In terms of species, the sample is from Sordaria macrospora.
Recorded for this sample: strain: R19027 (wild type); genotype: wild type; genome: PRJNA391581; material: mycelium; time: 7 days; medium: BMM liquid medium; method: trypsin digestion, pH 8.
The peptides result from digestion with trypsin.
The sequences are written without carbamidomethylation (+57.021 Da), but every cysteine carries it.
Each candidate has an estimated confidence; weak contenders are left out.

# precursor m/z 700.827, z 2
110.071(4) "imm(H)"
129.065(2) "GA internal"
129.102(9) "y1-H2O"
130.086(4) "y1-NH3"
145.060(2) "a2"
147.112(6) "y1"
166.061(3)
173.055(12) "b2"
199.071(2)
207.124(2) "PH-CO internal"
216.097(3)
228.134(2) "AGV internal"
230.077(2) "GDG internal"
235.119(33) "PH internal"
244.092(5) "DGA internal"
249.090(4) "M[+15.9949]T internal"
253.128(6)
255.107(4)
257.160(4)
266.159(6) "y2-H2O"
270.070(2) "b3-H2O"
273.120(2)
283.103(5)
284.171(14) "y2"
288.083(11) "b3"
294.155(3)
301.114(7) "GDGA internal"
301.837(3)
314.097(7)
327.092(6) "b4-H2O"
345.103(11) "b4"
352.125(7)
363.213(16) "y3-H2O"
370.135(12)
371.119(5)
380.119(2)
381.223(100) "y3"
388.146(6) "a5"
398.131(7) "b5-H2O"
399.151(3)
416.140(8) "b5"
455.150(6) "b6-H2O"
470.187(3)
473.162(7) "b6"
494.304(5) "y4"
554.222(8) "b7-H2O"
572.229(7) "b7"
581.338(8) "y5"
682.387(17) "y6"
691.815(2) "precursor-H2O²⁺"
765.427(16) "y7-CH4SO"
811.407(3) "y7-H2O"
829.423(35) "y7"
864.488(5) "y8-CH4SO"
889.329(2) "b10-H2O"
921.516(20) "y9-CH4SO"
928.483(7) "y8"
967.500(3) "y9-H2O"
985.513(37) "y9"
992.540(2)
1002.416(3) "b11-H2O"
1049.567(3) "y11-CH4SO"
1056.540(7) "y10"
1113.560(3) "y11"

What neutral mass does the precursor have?
1399.639 Da, from (m/z − 1.00728) × 2.

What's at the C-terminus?
Lysine, written K.

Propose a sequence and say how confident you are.
DGDGAGVM[+15.9949]TSIPHK
ID confidence: almost certain
Close rivals: none found

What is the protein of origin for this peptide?
Glutamate synthase [NADH] (SMACR_02431, A0A8S8ZNE8), residues 93 to 106.

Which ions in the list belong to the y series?
y1, y2, y3, y4, y5, y6, y7, y8, y9, y10 and y11.